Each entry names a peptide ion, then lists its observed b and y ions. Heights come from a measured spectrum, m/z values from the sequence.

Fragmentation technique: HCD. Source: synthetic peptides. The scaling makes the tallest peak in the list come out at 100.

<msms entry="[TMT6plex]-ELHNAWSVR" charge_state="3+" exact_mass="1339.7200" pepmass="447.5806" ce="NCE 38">
<peak_mz>472.297 359.213 305.182 362.203 361.219 547.299 175.119 732.379 618.336 609.356 397.722 274.187 435.222 534.277 723.399 794.436 869.438</peak_mz>
<y>100 79 51 50 42 39 36 29 27 18 11 6 4 2 2 2 1</y>
<ion>"b2" "b1" "b3^2" "b4^2" "y3" "y4" "y1" "y6" "y5" "b3" "b5^2" "y2" "y7^2" "b7^2" "b4" "b5" "y7"</ion>
</msms>

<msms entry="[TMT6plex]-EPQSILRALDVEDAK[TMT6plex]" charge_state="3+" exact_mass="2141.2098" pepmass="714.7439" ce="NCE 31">
<peak_mz>676.890 447.313 790.451 848.459 892.509 359.213 376.276 691.382</peak_mz>
<y>100 57 57 57 57 43 14 14</y>
<ion>"b10^2" "y2" "y5" "b13^2" "y14^2" "b1" "y1" "y4"</ion>
</msms>

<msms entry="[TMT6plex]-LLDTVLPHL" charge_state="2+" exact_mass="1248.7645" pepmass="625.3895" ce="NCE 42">
<peak_mz>672.413 771.481 571.365 269.161 366.214 884.565 343.254 456.338 479.298</peak_mz>
<y>100 79 66 58 30 28 22 13 2</y>
<ion>"b4" "b5" "b3" "y2" "y3" "b6" "b1" "b2" "y4"</ion>
</msms>

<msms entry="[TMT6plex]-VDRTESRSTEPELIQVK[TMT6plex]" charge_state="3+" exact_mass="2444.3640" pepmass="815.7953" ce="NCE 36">
<peak_mz>376.276 695.860 603.403 444.266 1055.666 475.344 808.908 716.487 808.464 829.571 830.457 537.299 1001.560 865.450 921.992 923.510 986.021 329.239 600.367 1035.555</peak_mz>
<y>100 80 60 52 52 44 44 40 40 28 28 20 16 12 12 12 12 8 4 4</y>
<ion>"y1" "b10^2" "y3" "b2" "y7" "y2" "b12^2" "y4" "y12^2" "y5" "b5" "b7^2" "y15^2" "b13^2" "b14^2" "y14^2" "b15^2" "b1" "b3" "b16^2"</ion>
</msms>